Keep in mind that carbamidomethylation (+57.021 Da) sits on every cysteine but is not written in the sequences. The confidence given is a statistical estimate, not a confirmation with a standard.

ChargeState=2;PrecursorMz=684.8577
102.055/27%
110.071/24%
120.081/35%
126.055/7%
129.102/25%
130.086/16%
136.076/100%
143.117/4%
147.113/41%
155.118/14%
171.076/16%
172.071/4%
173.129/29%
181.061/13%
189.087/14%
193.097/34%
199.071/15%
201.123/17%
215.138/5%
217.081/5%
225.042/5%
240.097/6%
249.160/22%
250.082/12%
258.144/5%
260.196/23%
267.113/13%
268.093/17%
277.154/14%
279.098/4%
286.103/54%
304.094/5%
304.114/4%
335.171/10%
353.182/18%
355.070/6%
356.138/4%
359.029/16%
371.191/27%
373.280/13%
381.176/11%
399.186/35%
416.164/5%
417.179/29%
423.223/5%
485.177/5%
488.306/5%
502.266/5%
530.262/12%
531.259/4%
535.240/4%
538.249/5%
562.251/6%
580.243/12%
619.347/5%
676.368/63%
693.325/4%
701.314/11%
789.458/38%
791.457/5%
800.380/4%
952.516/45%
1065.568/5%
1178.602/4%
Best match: ESSIYLGMDILK, probability 99%
Modifications: none | Chemical formula: C61H101N13O20S | Error: +0.1 ppm | Explained intensity: 62% | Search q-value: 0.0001
Matched peaks:
y1+	147.113
y2+	260.196
y3+	373.280
y4+	488.306
y5+	619.347
y6+	676.368
y7+	789.458
y8+	952.516
b2+	217.081
b3+	304.114
y1-H2O+	129.102
y1-NH3+	130.086
b2-H2O+	199.071
b3-H2O+	286.103
b4-H2O+	399.186
b5-H2O+	562.251
a1+	102.055
a2+	189.087
SI-CO internal	173.129
SI internal	201.123
IY-CO internal	249.160
IY internal	277.154
GMD internal	304.094
LGMD internal	417.179
imm. Y	136.076

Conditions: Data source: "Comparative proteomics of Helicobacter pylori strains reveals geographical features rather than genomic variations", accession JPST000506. Sample details: organism: Helicobacter pylori. Digestion enzyme: trypsin.